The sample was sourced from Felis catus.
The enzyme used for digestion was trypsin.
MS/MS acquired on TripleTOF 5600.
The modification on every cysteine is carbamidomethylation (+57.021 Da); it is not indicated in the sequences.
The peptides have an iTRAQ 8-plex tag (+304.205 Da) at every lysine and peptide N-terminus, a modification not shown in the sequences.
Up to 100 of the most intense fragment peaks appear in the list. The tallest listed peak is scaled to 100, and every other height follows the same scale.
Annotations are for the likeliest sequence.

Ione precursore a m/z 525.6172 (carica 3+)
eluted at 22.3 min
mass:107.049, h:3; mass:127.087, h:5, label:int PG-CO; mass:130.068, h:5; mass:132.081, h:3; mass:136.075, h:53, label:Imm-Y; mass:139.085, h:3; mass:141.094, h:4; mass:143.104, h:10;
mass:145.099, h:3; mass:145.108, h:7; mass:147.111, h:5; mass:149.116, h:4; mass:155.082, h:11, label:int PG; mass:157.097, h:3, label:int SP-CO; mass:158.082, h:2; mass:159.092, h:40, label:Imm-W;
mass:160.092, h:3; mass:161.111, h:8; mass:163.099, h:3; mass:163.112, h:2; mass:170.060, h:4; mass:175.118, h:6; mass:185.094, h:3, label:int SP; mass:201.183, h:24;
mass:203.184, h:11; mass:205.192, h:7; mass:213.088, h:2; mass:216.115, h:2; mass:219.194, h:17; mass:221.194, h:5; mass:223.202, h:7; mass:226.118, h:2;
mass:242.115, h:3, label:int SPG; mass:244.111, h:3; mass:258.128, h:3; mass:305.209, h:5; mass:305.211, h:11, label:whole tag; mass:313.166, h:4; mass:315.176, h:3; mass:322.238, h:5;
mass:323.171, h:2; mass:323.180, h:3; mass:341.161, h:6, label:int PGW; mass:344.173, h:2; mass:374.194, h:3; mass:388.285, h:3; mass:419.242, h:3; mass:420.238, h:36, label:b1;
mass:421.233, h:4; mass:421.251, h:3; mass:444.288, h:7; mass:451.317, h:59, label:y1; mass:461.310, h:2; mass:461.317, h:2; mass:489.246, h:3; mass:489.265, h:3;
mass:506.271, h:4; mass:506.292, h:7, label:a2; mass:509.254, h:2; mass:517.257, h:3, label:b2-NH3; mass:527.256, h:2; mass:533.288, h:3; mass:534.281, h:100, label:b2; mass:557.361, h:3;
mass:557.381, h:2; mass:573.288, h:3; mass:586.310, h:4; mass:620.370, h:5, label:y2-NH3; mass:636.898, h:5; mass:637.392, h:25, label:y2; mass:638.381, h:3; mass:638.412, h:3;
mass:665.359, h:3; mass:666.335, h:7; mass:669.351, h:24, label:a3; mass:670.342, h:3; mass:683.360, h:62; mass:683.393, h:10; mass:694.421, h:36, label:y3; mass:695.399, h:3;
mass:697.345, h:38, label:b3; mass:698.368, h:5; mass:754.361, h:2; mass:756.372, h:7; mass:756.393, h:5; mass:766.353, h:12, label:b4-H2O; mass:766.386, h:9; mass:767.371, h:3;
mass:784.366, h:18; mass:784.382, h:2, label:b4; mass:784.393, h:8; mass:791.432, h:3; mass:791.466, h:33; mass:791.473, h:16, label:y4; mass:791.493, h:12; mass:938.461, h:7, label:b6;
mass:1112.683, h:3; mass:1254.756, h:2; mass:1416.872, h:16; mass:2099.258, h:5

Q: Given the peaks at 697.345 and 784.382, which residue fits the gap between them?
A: The separation is 87.037, consistent with serine (S) at residue mass 87.032.

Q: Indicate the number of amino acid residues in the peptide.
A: The peptide has 8 residues.

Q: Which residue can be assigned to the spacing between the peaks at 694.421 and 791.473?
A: A gap of 97.052 fits proline (P), residue mass 97.053.

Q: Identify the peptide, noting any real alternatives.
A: {"DNYSPGWK": "very strong"}